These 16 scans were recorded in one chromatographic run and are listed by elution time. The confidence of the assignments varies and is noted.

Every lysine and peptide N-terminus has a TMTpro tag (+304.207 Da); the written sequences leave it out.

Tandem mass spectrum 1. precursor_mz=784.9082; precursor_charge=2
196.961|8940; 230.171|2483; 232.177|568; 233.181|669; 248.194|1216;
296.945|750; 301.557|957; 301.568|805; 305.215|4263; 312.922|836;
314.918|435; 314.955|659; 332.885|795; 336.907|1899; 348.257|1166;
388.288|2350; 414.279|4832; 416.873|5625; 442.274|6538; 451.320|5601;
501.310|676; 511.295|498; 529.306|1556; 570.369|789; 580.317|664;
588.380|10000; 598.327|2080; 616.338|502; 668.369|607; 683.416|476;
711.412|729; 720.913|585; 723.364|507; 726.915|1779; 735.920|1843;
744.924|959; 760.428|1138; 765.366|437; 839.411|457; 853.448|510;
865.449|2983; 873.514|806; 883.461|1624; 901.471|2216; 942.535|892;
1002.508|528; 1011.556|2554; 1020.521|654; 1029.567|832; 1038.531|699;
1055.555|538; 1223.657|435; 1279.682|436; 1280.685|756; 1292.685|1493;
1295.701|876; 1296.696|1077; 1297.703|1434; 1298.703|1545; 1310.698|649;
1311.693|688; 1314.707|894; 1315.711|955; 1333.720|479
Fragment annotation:
  451.320 y1
  588.380 y2
  760.428 y4
  873.514 y5
  442.274 b1
  529.306 b2
  570.369 y2-H2O
  942.535 y6-H3PO4
  1029.567 y7-H3PO4
  511.295 b2-H2O
  598.327 b3-H3PO4
  711.412 b4-H3PO4
  883.461 b6-H3PO4
  1020.521 b7-H3PO4
  414.279 a1
  501.310 a2
  735.920 precursor-H3PO4²⁺
  305.215 whole tag
Hits:
1. HSS(ph)LGDHK (near certain, 99%)

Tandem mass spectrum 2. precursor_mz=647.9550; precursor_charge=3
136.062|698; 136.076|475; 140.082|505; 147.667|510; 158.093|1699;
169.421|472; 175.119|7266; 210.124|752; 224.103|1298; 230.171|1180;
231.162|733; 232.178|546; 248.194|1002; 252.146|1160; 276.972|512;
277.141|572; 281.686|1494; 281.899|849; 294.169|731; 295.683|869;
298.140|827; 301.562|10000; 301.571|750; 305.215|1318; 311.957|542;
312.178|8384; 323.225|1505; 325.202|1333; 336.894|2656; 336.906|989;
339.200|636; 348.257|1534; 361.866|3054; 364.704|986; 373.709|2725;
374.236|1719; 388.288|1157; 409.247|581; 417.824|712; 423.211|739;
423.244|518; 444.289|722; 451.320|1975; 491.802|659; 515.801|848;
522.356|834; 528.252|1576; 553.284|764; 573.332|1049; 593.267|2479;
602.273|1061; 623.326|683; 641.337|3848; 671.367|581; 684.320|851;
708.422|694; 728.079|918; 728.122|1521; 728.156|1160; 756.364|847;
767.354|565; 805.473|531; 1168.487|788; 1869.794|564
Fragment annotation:
  175.119 y1
  312.178 y2
  528.252 y4
  641.337 y5
  756.364 y6
  231.162 b1²⁺
  295.683 b2²⁺
  339.200 b3²⁺
  158.093 y1-NH3
  294.169 y2-H2O
  423.211 y3-H2O
  623.326 y5-H2O
  573.332 b2-NH3
  373.709 b4-H3PO4²⁺
  423.244 b5-H3PO4²⁺
  1168.487 b6-H2O
  602.273 b7-H3PO4²⁺
  136.076 Y immonium
  305.215 whole tag
Hits:
1. RESS(ph)VY(ph)DISEHR (very likely, 95%)

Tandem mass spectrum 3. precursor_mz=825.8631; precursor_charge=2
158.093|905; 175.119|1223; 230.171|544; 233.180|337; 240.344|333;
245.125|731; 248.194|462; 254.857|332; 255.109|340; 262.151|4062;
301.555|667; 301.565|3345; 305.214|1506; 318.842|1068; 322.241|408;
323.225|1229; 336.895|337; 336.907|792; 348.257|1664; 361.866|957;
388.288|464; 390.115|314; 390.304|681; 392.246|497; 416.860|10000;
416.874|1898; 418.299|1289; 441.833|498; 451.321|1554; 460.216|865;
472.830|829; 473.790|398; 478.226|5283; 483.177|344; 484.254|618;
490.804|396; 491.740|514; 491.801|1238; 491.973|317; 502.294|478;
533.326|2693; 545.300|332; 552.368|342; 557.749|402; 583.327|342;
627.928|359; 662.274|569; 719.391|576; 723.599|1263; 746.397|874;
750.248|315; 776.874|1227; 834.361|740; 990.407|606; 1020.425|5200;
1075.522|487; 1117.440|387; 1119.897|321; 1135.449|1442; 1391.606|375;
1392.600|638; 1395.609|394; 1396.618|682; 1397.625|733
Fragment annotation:
  175.119 y1
  262.151 y2
  478.226 y4
  418.299 b1
  533.326 b2
  719.391 b4
  158.093 y1-NH3
  245.125 y2-NH3
  460.216 y4-H2O
  662.274 y6-H3PO4
  834.361 y8-H3PO4
  1020.425 y10-H3PO4
  1135.449 y11-H3PO4
  1075.522 b8-H3PO4
  390.304 a1
  776.874 precursor-H3PO4²⁺
  305.214 whole tag
Hits:
1. LDGETAS(ph)DSESR (likely, 80%)
2. LDGET(ph)ASDSESR (long shot, 20%)
The doubt is over which residue is modified.

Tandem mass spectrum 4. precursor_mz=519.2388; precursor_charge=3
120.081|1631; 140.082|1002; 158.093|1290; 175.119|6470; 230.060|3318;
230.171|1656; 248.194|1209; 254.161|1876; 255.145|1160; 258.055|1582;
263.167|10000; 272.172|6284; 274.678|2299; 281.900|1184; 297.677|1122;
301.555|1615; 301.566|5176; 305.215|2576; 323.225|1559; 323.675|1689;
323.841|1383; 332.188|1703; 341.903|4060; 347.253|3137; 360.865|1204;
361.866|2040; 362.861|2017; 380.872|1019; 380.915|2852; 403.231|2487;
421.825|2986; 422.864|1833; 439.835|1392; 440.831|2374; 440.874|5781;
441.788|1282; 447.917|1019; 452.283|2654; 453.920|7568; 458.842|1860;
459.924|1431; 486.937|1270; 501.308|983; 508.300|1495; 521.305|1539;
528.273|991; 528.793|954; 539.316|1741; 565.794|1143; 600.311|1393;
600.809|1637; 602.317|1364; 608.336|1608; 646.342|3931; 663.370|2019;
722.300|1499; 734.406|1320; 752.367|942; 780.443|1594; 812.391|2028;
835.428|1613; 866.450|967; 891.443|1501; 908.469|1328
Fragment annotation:
  175.119 y1
  272.172 y2
  263.167 y4²⁺
  452.283 b1
  539.316 b2
  158.093 y1-NH3
  254.161 y2-H2O
  255.145 y2-NH3
  508.300 y4-NH3
  297.677 y5-H3PO4²⁺
  521.305 b2-H2O
  608.336 b3-H2O
  120.081 F immonium
  305.215 whole tag
Hits:
1. FSSAS(ph)S(ph)PRPR (toss-up, 45%)
2. FSS(ph)ASS(ph)PRPR (toss-up, 45%)
The doubt is over which residue is modified.

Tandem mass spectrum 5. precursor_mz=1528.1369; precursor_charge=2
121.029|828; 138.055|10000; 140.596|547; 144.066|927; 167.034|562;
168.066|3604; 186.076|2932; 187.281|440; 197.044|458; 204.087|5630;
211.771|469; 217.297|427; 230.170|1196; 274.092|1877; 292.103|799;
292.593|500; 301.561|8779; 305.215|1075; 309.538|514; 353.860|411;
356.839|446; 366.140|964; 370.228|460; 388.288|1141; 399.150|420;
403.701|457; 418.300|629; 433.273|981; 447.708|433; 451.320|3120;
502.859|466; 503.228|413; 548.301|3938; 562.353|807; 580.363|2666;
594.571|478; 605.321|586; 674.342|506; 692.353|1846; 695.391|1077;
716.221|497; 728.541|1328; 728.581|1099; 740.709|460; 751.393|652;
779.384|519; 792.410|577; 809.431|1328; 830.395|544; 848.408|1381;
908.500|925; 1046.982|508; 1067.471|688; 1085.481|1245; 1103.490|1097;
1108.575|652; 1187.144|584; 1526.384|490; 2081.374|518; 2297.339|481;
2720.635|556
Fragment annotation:
  451.320 y1
  580.363 y2
  695.391 y3
  809.431 y4
  908.500 y5
  1108.575 y7
  830.395 y12²⁺
  433.273 b1
  548.301 b2
  605.321 b3
  692.353 b4
  779.384 b5
  562.353 y2-H2O
  792.410 y4-NH3
  674.342 b4-H2O
  848.408 b6-H3PO4
  751.393 a5
  399.150 int(DPDA)
  305.215 whole tag
Hits:
1. QDGSSS(ph)AS(ph)DPDADYSAEVNDEK (toss-up, 50%)
2. QDGSSS(ph)ASDPDADY(ph)SAEVNDEK (long shot, 15%)
3. QDGSSS(ph)ASDPDADYS(ph)AEVNDEK (long shot, 10%)
4. QDGSSSAS(ph)DPDADY(ph)SAEVNDEK (long shot, 10%)
The doubt is over which residue is modified.

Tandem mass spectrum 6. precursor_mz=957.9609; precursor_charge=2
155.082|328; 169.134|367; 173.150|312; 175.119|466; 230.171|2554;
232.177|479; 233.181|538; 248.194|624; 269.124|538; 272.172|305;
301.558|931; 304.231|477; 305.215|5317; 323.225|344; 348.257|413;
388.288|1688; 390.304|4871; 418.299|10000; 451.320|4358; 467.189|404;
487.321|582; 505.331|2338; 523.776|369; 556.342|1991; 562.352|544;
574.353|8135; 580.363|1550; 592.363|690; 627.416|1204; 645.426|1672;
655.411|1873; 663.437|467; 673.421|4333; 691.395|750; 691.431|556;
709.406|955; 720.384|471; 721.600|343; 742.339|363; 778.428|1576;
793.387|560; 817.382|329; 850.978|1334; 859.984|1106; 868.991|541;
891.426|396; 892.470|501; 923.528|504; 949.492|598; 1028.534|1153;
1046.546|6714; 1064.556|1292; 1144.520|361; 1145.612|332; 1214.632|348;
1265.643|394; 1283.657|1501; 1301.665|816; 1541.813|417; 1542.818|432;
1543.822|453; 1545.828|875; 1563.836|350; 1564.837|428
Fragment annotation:
  451.320 y1
  580.363 y2
  709.406 y3
  1144.520 y7
  418.299 b1
  505.331 b2
  562.352 y2-H2O
  691.395 y3-H2O
  778.428 y4-H3PO4
  892.470 y5-H3PO4
  949.492 y6-H3PO4
  1046.546 y7-H3PO4
  523.776 y7-H3PO4²⁺
  1145.612 y8-H3PO4
  487.321 b2-H2O
  574.353 b3-H3PO4
  673.421 b4-H3PO4
  390.304 a1
  155.082 int(PG)
  269.124 int(PGN)
  305.215 whole tag
Hits:
1. ISS(ph)VPGNS(ph)EEK (near certain, 98%)

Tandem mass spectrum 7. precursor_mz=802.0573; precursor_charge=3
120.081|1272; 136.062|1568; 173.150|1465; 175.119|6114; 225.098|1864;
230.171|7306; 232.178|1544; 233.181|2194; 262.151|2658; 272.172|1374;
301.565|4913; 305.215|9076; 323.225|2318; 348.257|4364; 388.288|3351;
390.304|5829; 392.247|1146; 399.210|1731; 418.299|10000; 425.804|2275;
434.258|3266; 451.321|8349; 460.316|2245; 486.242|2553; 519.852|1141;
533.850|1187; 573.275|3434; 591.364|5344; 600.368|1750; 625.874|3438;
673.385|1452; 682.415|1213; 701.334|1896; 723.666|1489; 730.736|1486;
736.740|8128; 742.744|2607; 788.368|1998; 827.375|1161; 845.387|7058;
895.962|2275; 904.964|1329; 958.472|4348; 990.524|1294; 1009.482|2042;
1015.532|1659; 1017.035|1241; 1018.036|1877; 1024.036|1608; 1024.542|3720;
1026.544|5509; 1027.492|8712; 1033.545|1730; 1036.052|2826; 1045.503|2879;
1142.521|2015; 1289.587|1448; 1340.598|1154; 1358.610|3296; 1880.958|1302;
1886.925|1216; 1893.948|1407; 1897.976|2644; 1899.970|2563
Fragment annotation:
  175.119 y1
  262.151 y2
  399.210 y3
  486.242 y4
  573.275 y5
  701.334 y6
  788.368 y7
  845.387 y8
  958.472 y9
  418.299 b1
  425.804 b2²⁺
  827.375 y8-H2O
  1027.492 y10-H3PO4
  1142.521 y11-H3PO4
  1289.587 y12-H3PO4
  460.316 b3-H3PO4²⁺
  533.850 b4-H3PO4²⁺
  591.364 b5-H3PO4²⁺
  390.304 a1
  120.081 F immonium
  305.215 whole tag
Hits:
1. IKS(ph)FDS(ph)LGSQSSHSR (near certain, 99%)

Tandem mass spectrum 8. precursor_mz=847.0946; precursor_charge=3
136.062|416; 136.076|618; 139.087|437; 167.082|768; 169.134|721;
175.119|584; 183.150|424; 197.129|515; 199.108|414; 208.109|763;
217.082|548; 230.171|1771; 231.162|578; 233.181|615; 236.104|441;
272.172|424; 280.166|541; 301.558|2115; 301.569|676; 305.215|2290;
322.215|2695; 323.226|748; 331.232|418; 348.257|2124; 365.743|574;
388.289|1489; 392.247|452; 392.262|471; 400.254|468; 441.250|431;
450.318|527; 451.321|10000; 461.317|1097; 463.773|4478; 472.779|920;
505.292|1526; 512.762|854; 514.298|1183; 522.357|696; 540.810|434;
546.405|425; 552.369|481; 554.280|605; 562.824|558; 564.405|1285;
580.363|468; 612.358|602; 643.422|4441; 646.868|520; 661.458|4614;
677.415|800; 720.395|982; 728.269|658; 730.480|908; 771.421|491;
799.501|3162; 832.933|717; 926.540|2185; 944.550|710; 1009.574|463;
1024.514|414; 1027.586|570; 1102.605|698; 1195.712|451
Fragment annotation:
  451.321 y1
  564.405 y2
  661.458 y3
  331.232 y3²⁺
  461.317 b1
  231.162 b1²⁺
  1024.514 b6
  512.762 b6²⁺
  730.480 y4-H3PO4
  365.743 y4-H3PO4²⁺
  643.422 b3-H3PO4
  322.215 b3-H3PO4²⁺
  926.540 b6-H3PO4
  463.773 b6-H3PO4²⁺
  1027.586 b7-H3PO4
  514.298 b7-H3PO4²⁺
  554.280 b7-H2O²⁺
  562.824 b8-H3PO4²⁺
  612.358 b9-H3PO4²⁺
  720.395 b11-H3PO4²⁺
  546.405 a2
  169.134 int(PV-CO)
  197.129 int(PV)
  199.108 int(TP)
  217.082 int(DT)
  305.215 whole tag
Hits:
1. RIS(ph)PADTPVSESSS(ph)PLK (very likely, 95%)

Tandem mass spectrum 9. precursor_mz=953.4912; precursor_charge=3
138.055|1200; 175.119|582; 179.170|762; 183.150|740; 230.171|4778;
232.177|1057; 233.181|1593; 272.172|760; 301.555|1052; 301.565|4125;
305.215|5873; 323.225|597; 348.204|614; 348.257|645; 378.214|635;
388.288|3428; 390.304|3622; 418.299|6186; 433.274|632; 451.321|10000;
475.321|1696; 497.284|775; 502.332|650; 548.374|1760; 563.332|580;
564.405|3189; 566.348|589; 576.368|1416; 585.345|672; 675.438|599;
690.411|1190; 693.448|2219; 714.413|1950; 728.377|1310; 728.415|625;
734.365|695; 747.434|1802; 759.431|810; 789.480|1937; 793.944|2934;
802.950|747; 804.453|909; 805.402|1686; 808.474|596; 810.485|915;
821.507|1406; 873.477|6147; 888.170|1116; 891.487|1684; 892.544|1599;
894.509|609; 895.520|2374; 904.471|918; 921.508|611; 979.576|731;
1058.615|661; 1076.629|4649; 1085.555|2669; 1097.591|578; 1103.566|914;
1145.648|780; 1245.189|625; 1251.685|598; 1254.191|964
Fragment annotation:
  451.321 y1
  564.405 y2
  693.448 y3
  821.507 y4
  892.544 y5
  979.576 y6
  1076.629 y7
  418.299 b1
  475.321 b2
  576.368 b3
  690.411 b5
  747.434 b6
  804.453 b7
  675.438 y3-H2O
  1058.615 y7-H2O
  1145.648 y8-H3PO4
  789.480 y9-H3PO4²⁺
  895.520 y11-H3PO4²⁺
  873.477 b8-H3PO4
  1085.555 b10-H3PO4
  759.431 b11-H3PO4²⁺
  390.304 a1
  548.374 a3
  305.215 whole tag
Hits:
1. LGTGGGGS(ph)PDKS(ph)PSAQELK (near certain, 99%)

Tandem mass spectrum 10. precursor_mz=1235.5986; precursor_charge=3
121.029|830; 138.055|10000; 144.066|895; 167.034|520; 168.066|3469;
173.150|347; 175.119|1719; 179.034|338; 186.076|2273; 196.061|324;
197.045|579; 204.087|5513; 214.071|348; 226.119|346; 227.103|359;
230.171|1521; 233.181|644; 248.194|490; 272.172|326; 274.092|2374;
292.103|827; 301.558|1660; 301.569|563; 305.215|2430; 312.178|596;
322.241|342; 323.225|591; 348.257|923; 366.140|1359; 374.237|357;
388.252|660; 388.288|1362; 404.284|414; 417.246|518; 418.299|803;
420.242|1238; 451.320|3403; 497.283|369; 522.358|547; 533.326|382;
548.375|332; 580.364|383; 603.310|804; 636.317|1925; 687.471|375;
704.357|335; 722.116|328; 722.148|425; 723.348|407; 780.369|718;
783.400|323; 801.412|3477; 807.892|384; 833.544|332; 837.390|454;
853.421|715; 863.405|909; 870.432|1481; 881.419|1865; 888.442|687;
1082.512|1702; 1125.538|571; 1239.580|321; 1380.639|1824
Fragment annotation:
  175.119 y1
  417.246 y3
  603.310 y5
  704.357 y6
  801.412 y7
  420.242 b1
  636.317 b3
  723.348 b4
  780.369 b5
  881.419 b6
  1125.538 b8
  1239.580 b9
  783.400 y7-H2O
  870.432 y8-H3PO4
  1082.512 y10-H3PO4
  1380.639 y13-H3PO4
  863.405 b6-H2O
  853.421 a6
  305.215 whole tag
Hits:
1. DTDSGTPFNSPVSANKPSNPDS(ph)PTGEIER (very likely, 95%)

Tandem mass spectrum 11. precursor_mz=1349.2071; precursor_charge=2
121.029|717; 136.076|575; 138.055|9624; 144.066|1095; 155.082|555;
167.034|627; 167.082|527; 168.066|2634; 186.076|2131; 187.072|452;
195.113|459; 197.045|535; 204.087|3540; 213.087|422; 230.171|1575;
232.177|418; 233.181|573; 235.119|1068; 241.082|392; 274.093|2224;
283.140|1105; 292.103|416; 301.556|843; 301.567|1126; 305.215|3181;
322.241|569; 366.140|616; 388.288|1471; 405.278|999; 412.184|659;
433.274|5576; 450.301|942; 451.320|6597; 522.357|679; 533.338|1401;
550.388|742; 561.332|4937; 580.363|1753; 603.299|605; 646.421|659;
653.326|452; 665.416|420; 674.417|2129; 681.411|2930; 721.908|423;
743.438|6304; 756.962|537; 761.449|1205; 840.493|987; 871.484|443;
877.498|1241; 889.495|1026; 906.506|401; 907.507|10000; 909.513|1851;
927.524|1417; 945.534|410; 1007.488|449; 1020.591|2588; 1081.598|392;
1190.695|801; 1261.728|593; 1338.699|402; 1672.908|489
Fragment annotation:
  451.320 y1
  580.363 y2
  681.411 y3
  907.507 y5
  1020.591 y6
  1190.695 y8
  1261.728 y9
  1672.908 y13
  433.274 b1
  561.332 b2
  674.417 b3
  761.449 b4
  889.495 y5-H2O
  743.438 b4-H2O
  840.493 b5-H2O
  927.524 b6-H3PO4
  1007.488 b6-H2O
  1081.598 b8-H3PO4
  1338.699 b10-H3PO4
  405.278 a1
  533.338 a2
  646.421 a3
  155.082 int(PG)
  283.140 int(PGQ)
  412.184 int(PGQE)
  305.215 whole tag
Hits:
1. QQLSPS(ph)PGQEAGILPETEK (very likely, 85%)
2. QQLS(ph)PSPGQEAGILPETEK (long shot, 15%)
The doubt is over which residue is modified.

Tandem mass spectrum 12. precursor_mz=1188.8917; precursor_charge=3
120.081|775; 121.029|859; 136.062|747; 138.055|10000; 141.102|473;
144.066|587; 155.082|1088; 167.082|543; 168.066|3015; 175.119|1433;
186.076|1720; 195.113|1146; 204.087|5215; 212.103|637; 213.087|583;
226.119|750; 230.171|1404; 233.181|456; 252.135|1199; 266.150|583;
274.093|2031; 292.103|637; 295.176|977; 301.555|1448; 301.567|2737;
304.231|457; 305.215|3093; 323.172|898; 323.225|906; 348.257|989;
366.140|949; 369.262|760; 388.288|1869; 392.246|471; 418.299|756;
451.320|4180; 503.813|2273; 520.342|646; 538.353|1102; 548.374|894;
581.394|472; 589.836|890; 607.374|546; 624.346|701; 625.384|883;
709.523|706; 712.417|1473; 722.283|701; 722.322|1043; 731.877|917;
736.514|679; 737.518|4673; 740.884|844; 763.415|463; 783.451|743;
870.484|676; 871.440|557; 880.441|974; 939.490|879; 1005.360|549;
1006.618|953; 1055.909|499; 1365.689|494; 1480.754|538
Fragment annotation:
  451.320 y1
  538.353 y2
  625.384 y3
  712.417 y4
  783.451 y5
  870.484 y6
  737.518 b1
  369.262 b1²⁺
  1006.618 b4
  503.813 b4²⁺
  589.836 b6²⁺
  520.342 y2-H2O
  607.374 y3-H2O
  1365.689 y12-H3PO4
  731.877 y13-H3PO4²⁺
  624.346 b7-H3PO4²⁺
  880.441 b11-H3PO4²⁺
  709.523 a1
  212.103 int(PGG)
  252.135 int(PPG)
  120.081 F immonium
  305.215 whole tag
Hits:
1. KPGDGDS(ph)FYSDFPPGGS(ph)TNSASSSK (toss-up, 40%)
2. KPGDGDS(ph)FYSDFPPGGST(ph)NSASSSK (long shot, 25%)
3. KPGDGDS(ph)FYS(ph)DFPPGGSTNSASSSK (long shot, 15%)
4. KPGDGDS(ph)FY(ph)SDFPPGGSTNSASSSK (long shot, 5%)
The doubt is over which residue is modified.

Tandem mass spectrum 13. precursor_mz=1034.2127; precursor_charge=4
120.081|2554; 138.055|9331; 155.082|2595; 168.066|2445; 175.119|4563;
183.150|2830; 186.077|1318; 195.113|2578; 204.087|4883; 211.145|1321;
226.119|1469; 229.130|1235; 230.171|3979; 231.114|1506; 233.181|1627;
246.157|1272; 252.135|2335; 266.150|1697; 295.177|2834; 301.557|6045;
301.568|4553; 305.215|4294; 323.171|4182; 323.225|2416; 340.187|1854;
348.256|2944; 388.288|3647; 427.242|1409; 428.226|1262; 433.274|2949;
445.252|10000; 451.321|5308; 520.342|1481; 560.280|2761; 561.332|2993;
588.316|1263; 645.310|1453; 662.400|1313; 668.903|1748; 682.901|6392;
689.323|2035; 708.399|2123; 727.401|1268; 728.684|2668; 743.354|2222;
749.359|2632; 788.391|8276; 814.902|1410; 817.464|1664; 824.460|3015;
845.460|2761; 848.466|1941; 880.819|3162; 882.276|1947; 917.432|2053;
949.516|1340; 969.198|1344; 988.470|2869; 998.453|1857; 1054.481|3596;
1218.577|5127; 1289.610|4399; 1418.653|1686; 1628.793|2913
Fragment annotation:
  175.119 y1
  246.157 y2
  445.252 y4
  560.280 y5
  689.323 y6
  788.391 y7
  917.432 y8
  988.470 y9
  433.274 b1
  561.332 b2
  708.399 b3
  845.460 b4
  682.901 b6²⁺
  824.460 b9²⁺
  229.130 y2-NH3
  427.242 y4-H2O
  428.226 y4-NH3
  1218.577 y11-CH4SO
  1289.610 y12-CH4SO
  1418.653 y13-CH4SO
  1628.793 y15-CH4SO
  817.464 a4
  340.187 int(PLE)
  120.081 F immonium
  305.215 whole tag
Hits:
1. QQFHSKPADS(ph)DS(ph)DDDPLEAFM(ox)AEVEDQAAR (very likely, 90%)

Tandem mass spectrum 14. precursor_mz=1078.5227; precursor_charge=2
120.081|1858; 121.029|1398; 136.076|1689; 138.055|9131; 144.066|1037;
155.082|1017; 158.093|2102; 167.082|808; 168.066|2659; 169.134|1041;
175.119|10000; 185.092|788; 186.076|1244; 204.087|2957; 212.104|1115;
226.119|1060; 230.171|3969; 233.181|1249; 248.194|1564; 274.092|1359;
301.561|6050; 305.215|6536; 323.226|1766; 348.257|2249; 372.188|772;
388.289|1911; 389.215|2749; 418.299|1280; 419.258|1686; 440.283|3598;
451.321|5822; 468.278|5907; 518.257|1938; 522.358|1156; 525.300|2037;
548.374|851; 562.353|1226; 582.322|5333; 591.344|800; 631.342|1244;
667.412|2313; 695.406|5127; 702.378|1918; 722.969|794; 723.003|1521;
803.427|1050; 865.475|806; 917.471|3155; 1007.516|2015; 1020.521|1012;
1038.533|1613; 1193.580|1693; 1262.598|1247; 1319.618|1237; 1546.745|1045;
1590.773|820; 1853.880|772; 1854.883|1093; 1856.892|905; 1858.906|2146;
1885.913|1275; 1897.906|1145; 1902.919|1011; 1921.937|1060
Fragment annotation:
  175.119 y1
  389.215 y3
  518.257 y4
  631.342 y5
  702.378 y6
  803.427 y7
  917.471 y8
  1193.580 y10
  468.278 b1
  525.300 b2
  582.322 b3
  695.406 b4
  158.093 y1-NH3
  372.188 y3-NH3
  1262.598 y11-H3PO4
  1590.773 y15-H3PO4
  865.475 b6-H3PO4
  440.283 a1
  667.412 a4
  120.081 F immonium
  136.076 Y immonium
  305.215 whole tag
Hits:
1. YGGITS(ph)FENTAIEVDR (very likely, 85%)

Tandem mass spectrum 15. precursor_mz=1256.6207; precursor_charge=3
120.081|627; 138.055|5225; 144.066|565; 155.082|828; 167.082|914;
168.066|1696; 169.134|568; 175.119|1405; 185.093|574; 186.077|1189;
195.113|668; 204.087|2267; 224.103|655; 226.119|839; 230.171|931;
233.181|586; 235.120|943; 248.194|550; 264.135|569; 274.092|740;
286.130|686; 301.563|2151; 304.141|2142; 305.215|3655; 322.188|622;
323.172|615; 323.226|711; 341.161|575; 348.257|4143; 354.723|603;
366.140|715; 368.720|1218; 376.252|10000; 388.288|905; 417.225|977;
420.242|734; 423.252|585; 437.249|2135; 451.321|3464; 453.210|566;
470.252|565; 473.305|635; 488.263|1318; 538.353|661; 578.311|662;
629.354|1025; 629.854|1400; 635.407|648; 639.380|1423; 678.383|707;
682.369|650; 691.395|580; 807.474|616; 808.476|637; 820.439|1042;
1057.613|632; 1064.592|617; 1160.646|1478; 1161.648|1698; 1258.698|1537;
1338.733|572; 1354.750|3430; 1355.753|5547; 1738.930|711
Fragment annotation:
  175.119 y1
  322.188 y2
  807.474 y7
  1160.646 y11
  629.354 y12²⁺
  1354.750 y13
  376.252 b1
  473.305 b2
  639.380 b4-H3PO4
  437.249 b6-H3PO4²⁺
  1057.613 b8-H3PO4
  348.257 a1
  226.119 int(PGA)
  323.172 int(QPP)
  341.161 int(PWG)
  120.081 F immonium
  305.215 whole tag
  629.854 y12²⁺ iso1
  808.476 y7 iso1
  1161.648 y11 iso1
  1355.753 y13 iso1
Hits:
1. APPS(ph)PHIAPS(ph)PWGPSSPTGQPPPGAQSSVVIFR (toss-up, 45%)
2. APPS(ph)PHIAPSPWGPSS(ph)PTGQPPPGAQSSVVIFR (long shot, 25%)
3. APPS(ph)PHIAPSPWGPS(ph)SPTGQPPPGAQSSVVIFR (long shot, 10%)
4. APPS(ph)PHIAPSPWGPSSPT(ph)GQPPPGAQSSVVIFR (long shot, 5%)
The doubt is over which residue is modified.

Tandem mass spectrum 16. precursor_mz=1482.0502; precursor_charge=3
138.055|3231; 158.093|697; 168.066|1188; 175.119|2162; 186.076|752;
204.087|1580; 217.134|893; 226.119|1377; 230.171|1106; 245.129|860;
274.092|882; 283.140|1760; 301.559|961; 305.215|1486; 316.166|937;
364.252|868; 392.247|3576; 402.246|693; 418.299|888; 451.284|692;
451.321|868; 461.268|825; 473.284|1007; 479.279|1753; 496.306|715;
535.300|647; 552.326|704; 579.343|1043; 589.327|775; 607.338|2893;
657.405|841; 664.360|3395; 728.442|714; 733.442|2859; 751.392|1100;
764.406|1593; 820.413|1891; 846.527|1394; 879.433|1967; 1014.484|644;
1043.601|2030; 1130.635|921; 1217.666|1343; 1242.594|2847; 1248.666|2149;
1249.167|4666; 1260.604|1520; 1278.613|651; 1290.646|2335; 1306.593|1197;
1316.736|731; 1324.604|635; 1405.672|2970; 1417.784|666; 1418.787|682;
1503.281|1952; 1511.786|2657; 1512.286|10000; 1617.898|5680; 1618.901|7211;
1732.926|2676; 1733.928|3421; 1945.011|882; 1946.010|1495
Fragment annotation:
  175.119 y1
  402.246 y4
  473.284 y5
  657.405 y7
  728.442 y8
  1043.601 y11
  1130.635 y12
  1217.666 y13
  1316.736 y14
  1417.784 y15
  1617.898 y17
  1732.926 y18
  1945.011 y20
  1248.666 y25²⁺
  1511.786 y30²⁺
  392.247 b1
  479.279 b2
  607.338 b3
  664.360 b4
  751.392 b5
  158.093 y1-NH3
  1503.281 y30-NH3²⁺
  461.268 b2-H2O
  589.327 b3-H2O
  820.413 b6-H3PO4
  1324.604 b10-H3PO4
  364.252 a1
  451.284 a2
  579.343 a3
  217.134 int(PF-CO)
  226.119 int(PQ)
  245.129 int(PF)
  283.140 int(PGQ)
  316.166 int(PFA)
  552.326 int(PGQLR)
  305.215 whole tag
  1249.167 y25²⁺ iso1
  1418.787 y15 iso1
  1618.901 y17 iso1
  1733.928 y18 iso1
  1946.010 y20 iso1
Hits:
1. SSQGSS(ph)M(ox)EIDPQATEPGQLRPDDSLTVSSPFAAAIAGAVR (very likely, 95%)

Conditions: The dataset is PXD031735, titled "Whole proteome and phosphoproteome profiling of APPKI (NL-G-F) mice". The sample was sourced from Mus musculus. Sample details: material: brain. The proteins were cleaved with trypsin. Acquired on Q Exactive HF with HCD.